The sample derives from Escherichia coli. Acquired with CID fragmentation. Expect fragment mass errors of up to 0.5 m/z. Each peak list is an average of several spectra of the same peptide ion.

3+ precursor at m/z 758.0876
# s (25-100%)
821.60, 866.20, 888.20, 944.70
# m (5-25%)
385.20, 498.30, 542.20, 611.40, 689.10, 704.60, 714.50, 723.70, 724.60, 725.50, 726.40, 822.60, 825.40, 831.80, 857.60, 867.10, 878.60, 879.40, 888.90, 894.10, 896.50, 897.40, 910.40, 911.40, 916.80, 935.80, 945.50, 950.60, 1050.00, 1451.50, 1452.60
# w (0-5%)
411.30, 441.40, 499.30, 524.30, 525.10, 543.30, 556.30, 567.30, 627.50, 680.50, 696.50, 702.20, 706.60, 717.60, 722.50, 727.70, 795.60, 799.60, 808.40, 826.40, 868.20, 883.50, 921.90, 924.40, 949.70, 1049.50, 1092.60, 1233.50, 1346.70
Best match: QAQLTPGEAPVC[Carbamidomethyl]AQPLLIPLR
Confidence: 0.99
Elemental formula: C101H170N28O29S
Monoisotopic mass: 2271.2409 Da
Explained intensity: 68%
Bond coverage: 12 of 20
Protein: DNA mismatch repair protein MutL (mutL, P23367)
Position in protein: 469-489
Order not fixed by the main ion series: Q1-L4, P6-G7, P10-V11, C12-A13, P15-L16, P19-L20
Interpreted peaks:
- y3, 385.20
- y7^2, 411.30
- b4, 441.40
- y4, 498.30
- y4 isotope, 499.30
- b5-H2O, 524.30
- b5, 542.20
- b5 isotope, 543.30
- y5, 611.40
- y12^2, 689.10
- b7, 696.50
- y6 or y13^2, 724.60
- b14^2, 726.40
- y7, 821.60
- y7 isotope, 822.60
- b8, 825.40
- b8 isotope, 826.40
- y16^2, 866.20
- b9-NH3 or b17-H2O^2, 879.40
- b17^2, 888.20
- b9, 896.50
- b9 isotope, 897.40
- b18^2, 944.70
- y8, 949.70
- b20^2, 1049.50
- b11, 1092.60